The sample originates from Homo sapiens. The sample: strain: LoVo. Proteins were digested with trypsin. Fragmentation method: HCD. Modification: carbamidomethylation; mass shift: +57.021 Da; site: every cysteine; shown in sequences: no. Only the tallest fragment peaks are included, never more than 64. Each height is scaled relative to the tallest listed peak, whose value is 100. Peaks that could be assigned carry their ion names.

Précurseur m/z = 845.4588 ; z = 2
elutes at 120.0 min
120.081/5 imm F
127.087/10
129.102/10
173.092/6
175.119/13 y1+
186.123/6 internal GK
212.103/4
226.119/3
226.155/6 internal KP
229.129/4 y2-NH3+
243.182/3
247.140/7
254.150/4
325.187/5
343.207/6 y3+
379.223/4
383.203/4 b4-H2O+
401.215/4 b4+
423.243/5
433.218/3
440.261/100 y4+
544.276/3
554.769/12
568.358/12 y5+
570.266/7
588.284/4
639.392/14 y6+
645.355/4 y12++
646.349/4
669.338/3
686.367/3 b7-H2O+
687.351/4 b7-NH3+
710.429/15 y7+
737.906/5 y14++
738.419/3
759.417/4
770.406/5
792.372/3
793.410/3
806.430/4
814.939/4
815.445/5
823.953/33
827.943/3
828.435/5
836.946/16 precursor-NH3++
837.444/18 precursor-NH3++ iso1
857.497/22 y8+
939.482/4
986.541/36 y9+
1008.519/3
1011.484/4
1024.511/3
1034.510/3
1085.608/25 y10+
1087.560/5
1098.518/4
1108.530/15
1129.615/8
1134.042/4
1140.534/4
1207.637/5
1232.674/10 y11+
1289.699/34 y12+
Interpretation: [Carbamyl]-ATGKGFVEFAAKPPAR (prob. 75%); ATGK[Carbamyl]GFVEFAAKPPAR (prob. 25%)
The fragments leave the site open.
Protein match: Paraspeckle component 1 (PSPC1, Q8WXF1)
Residues: 195-210